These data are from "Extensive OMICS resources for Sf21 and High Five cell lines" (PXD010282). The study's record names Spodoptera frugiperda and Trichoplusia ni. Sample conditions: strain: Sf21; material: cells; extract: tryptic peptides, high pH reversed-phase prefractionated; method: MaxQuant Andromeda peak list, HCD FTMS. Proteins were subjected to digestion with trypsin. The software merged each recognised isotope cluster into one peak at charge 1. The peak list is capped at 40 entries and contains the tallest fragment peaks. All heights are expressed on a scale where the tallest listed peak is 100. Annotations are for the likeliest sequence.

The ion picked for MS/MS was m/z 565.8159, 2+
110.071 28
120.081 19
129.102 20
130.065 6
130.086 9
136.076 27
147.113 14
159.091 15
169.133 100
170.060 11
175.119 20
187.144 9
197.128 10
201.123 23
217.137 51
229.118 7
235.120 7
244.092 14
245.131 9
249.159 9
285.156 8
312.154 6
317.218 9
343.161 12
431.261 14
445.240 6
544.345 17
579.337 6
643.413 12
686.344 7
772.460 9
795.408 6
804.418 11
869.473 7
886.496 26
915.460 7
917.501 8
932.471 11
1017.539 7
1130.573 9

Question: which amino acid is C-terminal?
K, lysine.

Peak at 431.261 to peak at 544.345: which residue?
A gap of 113.084 fits leucine or isoleucine (L/I), residue mass 113.084.

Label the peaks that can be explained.
m/z 147.113: y1 +K
m/z 317.218: y3 +GI
m/z 431.261: y4 +N
m/z 544.345: y5 +L
m/z 643.413: y6 +V
m/z 772.460: y7 +E
m/z 886.496: y8 +N
m/z 1017.539: y9 +M
m/z 245.131: b2 +LM
m/z 129.102: y1-H2O
m/z 130.086: y1-NH3
m/z 869.473: y8-NH3
m/z 217.137: a2
m/z 285.156: internal LNG
m/z 343.161: internal NEV

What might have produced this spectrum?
{"LMNEVLNGIK": "high"}

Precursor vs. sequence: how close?
We calculate m/z 565.8155, so the error is +0.6 ppm.

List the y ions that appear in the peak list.
y1, y3, y4, y5, y6, y7, y8 and y9.

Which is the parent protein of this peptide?
ABC-type glutathione-S-conjugate transporter (LOC118265427, A0A9R0CYZ4, Spodoptera frugiperda), residues 490 to 499 (other genes whose proteins hold it: 4).

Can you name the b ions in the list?
b2.